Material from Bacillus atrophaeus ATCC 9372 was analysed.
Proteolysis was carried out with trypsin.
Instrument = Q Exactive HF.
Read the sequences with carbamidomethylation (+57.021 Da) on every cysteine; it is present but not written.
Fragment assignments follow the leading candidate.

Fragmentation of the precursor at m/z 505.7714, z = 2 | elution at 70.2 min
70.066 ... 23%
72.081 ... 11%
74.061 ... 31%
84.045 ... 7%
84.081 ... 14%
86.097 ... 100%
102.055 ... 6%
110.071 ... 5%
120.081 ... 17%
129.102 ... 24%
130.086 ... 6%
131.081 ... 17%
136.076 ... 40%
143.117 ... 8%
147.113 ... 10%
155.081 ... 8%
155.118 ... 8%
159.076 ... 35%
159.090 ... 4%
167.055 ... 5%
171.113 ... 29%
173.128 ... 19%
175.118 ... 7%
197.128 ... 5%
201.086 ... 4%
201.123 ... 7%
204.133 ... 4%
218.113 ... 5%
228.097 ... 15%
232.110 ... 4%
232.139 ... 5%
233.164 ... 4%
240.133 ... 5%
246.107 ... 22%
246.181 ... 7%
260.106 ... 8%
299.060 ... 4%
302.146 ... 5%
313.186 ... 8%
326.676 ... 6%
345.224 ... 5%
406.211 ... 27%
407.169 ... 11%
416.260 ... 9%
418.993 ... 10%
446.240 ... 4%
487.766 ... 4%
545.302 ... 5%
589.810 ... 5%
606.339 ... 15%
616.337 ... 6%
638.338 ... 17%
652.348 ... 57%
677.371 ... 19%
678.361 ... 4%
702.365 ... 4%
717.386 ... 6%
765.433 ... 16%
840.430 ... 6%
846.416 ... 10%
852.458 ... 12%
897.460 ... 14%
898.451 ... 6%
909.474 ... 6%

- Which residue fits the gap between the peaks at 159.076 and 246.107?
  A gap of 87.031 fits serine (S), residue mass 87.032.

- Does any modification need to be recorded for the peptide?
  No reportable modification.

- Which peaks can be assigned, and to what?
  Imm-V = 72.081; a1 = 74.061; Imm-K-NH3 = 84.081; Imm-L/I = 86.097; Imm-F = 120.081; y1-H2O = 129.102; y1-NH3 = 130.086; a2 = 131.081; y1 = 147.113; b2 = 159.076; SL-CO internal = 173.128; SL internal = 201.123; a3 = 218.113; b3-H2O = 228.097; VC-CO internal = 232.110; b3 = 246.107; y2 = 246.181; VC internal = 260.106; y5^2 = 326.676; y3 = 406.211; y8-H2O^2 = 446.240; y5 = 652.348; y6 = 765.433; b8-H2O = 846.416; y7 = 852.458; y8 = 909.474

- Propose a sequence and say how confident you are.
  TGSLFVCVK
Confidence in the match: 99%
Other contenders: none close
Likely co-fragmented peptide: LGAPGFKETAEALGR/3 at m/z 506.28, with b2 = 171.113; y1 = 175.118; y2 = 232.139; y3 = 345.224; y4 = 416.260; y5 = 545.302; y6 = 616.337; y7 = 717.386